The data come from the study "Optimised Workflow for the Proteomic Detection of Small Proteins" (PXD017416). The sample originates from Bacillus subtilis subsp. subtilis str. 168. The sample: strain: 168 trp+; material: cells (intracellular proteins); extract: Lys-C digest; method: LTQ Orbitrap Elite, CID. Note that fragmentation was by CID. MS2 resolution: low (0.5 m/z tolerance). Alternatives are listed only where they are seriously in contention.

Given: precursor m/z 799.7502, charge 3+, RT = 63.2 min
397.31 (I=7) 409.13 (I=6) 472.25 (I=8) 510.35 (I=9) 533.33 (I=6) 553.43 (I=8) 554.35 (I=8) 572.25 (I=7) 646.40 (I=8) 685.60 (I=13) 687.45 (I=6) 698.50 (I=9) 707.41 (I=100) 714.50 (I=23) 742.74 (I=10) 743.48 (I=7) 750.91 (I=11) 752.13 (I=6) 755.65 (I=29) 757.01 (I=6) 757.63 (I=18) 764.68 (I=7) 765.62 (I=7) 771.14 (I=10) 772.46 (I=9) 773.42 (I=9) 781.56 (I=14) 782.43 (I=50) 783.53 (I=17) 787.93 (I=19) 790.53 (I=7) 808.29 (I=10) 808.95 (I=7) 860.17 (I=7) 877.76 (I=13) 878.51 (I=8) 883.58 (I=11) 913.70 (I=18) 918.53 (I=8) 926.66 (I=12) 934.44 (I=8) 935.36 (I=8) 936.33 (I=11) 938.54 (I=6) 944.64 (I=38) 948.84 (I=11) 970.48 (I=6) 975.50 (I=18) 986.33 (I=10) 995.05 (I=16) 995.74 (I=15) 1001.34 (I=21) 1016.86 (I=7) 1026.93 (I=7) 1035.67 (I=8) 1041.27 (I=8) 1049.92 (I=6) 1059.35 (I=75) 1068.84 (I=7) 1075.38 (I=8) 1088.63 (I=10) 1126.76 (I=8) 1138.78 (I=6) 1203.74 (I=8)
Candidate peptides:
1. VLAIIPSN[Deamidated]GERYLSTPLYQFD 0.90
PTMs: deamidation on N8 | Error: +1.0 ppm | Taxon: Bacillus subtilis | Observed mass: 2396.229 Da | Residues whose order the peaks leave open: V1-I4, P6-E10, R11-L13, F20-D21
Peak labels: b4 397.31, y3 409.13, b5 510.35, y4 572.25, y5 685.60, b13^2+ 714.50, y6 782.43, y6 M+1 783.53, y7 883.58, b17^2+ 913.70, y16^2+ 944.64, y8 970.48, b18-18^2+ 986.33, b18^2+ 995.05, b10 995.74, y17^2+ 1001.34, b19^2+ 1059.35